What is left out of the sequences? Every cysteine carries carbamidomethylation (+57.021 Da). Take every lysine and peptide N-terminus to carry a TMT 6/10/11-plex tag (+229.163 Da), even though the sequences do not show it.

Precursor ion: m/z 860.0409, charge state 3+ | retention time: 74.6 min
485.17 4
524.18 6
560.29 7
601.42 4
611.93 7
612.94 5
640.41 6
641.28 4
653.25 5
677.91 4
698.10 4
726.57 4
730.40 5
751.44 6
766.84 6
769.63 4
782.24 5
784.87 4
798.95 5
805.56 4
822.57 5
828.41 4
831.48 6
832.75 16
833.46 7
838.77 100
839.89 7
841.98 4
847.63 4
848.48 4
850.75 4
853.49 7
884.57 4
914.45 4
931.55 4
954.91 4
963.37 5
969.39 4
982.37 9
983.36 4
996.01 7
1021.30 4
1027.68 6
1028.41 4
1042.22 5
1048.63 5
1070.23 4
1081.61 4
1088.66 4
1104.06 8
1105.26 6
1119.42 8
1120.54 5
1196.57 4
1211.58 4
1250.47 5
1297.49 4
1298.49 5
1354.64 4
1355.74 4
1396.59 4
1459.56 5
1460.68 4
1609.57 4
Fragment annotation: y3 at 524.18; y4 at 653.25; y5 at 782.24; y7 at 982.37; y8 at 1119.42; y9 at 1250.47; y13 at 1609.57; y15^2+ at 914.45; b4 at 751.44; b6 at 969.39; b11 at 1459.56; b11^2+ at 730.40; b12^2+ at 798.95; b15^2+ at 963.37; y7 isotope at 983.36; y8 isotope at 1120.54; b11 isotope at 1460.68
Top hit: TQYEAM[+15.9949]ASSNMHEAEEWYR
Match probability: 0.99
Molecular formula: C107[13C]4H161N28[15N]O38S2; Explained intensity: 21%; Bond coverage: 8 of 18; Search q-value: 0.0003; Protein match: Glial fibrillary acidic protein (GFAP, P14136); Protein's organism: Homo sapiens; Neutral mass: 2577.101 Da

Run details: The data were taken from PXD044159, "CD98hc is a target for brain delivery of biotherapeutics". The origin of the sample is Homo sapiens. Protease used: trypsin. MS/MS on Orbitrap Fusion, fragmentation by CID. Low-resolution MS/MS; allow 0.5 m/z on fragment masses.